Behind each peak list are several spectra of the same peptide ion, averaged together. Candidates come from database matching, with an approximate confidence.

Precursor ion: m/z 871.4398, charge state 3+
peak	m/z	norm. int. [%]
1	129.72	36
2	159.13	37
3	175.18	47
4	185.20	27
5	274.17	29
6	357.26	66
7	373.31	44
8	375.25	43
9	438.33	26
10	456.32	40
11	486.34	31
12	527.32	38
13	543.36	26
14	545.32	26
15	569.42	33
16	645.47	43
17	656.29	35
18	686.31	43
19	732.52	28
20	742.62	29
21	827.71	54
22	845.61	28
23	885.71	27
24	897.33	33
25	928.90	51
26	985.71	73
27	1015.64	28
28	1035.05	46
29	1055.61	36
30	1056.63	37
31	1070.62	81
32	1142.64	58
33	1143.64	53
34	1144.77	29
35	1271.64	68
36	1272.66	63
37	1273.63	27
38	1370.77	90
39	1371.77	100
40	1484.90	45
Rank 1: SADTVAVISDGLIVESGTHDELLDR (confidence 99%)
PTMs: none; Theoretical neutral mass: 2611.2977 Da; Explained intensity: 50%; Backbone bonds with an ion: 13 of 24
Peak assignments:
ion	m/z
b2	159.13
y1	175.18
b3	274.17
b4-H2O	357.26
b4	375.25
b5-H2O	456.32
b6	545.32
y5	645.47
y12(2+)	686.31
y13(2+)	742.62
y15(2+)	827.71
y17(2+)	928.90
y9	1055.61
y10	1142.64
y10 13C	1143.64
y11	1271.64
y11 13C	1272.66
y12	1370.77

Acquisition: The biological source of the sample is Zea mays. How were the ions fragmented? By HCD. The fragment scans are low resolution (about ±0.5 m/z).